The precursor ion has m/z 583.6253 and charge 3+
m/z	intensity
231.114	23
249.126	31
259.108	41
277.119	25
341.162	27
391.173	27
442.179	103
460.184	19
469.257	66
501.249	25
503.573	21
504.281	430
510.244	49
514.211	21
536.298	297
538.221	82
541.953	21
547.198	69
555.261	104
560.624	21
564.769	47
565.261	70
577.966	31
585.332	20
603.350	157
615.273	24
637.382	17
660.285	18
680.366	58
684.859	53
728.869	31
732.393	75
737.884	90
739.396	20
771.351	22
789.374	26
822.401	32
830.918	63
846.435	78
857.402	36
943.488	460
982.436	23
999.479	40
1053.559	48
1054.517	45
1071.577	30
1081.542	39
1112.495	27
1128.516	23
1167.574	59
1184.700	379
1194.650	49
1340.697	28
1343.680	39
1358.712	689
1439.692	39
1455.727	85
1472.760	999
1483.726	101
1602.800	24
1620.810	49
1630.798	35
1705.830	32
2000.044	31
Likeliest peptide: EFNC(pam)IKPNEVSELR, probability 0.75 or other, probability 0.25
Fragment ions:
- a2, 249.126
- b2-H2O, 259.108
- b2, 277.119
- y4, 504.281
- y9(2+), 536.298
- b4-H2O, 547.198
- b9-H2O(2+), 564.769
- b9-NH3(2+), 565.261
- y5-H2O, 585.332
- y5, 603.350
- b5-H2O, 660.285
- y6, 732.393
- b6-NH3, 789.374
- y7, 846.435
- y8, 943.488
- b8-H2O, 999.479
- y9, 1071.577
- b9-H2O, 1128.516
- y11-H2O, 1340.697
- y11, 1358.712
- y12-NH3, 1455.727
- y12, 1472.760
- y13-NH3, 1602.800

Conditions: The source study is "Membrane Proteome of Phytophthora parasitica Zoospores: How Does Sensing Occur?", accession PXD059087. Sample from Phytophthora nicotianae. Protease: trypsin. These spectra were measured on timsTOF Pro.